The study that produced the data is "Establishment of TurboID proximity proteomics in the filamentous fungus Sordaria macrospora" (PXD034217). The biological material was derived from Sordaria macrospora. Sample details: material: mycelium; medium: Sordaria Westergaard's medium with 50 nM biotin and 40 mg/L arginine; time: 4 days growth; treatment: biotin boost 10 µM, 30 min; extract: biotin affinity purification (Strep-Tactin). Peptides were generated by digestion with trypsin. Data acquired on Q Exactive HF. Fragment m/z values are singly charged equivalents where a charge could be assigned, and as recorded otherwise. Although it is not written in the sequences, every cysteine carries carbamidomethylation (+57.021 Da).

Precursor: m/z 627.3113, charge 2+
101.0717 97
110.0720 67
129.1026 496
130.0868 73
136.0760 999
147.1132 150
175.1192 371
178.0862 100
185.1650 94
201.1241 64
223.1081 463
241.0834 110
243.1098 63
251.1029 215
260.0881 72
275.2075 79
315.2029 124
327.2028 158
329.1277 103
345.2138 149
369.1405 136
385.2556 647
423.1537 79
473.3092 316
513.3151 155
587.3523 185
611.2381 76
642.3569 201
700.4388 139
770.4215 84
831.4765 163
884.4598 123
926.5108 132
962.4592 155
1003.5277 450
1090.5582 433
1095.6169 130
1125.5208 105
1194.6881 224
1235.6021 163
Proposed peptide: YSGDMLNPTKK
Chance of being right: 99%
Mods: none
Monoisotopic mass: 1252.6122 Da
Precursor mass error: -3.3 ppm
Intensity explained: 55%
Cleavages seen: 8 of 10
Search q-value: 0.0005
Protein match: Pyruvate carboxylase (SMACR_05967, A0A8S8ZUM7)
Residues: 679-689
Taxon: Sordaria macrospora
Termini: one end was not made by the enzyme
Residues the ladder does not order: G3-D4, P8-T9
Annotated peaks: [(129.1026, "y1-H2O"), (130.0868, "y1-NH3"), (136.0760, "immonium Y"), (147.1132, "y1"), (223.1081, "a2"), (251.1029, "b2"), (260.0881, "int SGD"), (275.2075, "y2"), (327.2028, "int PTK"), (423.1537, "b4"), (473.3092, "y4"), (587.3523, "y5"), (700.4388, "y6"), (831.4765, "y7"), (1003.5277, "y9"), (1090.5582, "y10")]